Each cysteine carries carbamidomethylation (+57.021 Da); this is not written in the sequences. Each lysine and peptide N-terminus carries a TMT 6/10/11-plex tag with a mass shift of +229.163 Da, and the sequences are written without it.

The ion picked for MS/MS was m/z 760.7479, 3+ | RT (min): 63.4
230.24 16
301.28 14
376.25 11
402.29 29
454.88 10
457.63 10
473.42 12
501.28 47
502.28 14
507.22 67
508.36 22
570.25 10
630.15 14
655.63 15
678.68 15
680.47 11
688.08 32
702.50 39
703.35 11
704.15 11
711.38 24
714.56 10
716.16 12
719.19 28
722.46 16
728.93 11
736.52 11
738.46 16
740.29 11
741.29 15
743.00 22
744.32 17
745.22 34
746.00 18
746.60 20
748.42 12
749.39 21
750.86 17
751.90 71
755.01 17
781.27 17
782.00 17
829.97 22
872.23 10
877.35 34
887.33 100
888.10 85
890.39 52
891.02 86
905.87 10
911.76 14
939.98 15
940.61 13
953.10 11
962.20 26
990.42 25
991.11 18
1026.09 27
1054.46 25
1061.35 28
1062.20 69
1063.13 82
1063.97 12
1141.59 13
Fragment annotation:
* 376.25 = y1+
* 507.22 = y2+
* 719.19 = y4+
* 877.35 = y6+
* 1141.59 = y8+
* 890.39 = y14++
* 939.98 = y15++
* 990.42 = y16++
* 402.29 = b2+
* 501.28 = b3+
* 711.38 = b5+
* 570.25 = b9++
* 702.50 = b11++
* 781.27 = b13++
* 829.97 = b14++
* 887.33 = b15++
* 953.10 = b16++
* 728.93 = b12-H2O++
* 755.01 = p-H2O+++
* 502.28 = b3+ isotope
* 508.36 = y2+ isotope
What it could be:
#1 ATVPLQSNVIEASPDMK, carrying a sodium ion in place of a proton (+21.982 Da) at an undetermined site 0.90
Precursor neutral mass: 2279.222 Da

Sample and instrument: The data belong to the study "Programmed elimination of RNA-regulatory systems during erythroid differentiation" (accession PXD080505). The study covers Homo sapiens and Mus musculus. Proteins were digested with trypsin. These are CID spectra. Fragment m/z values are accurate only to about 0.5.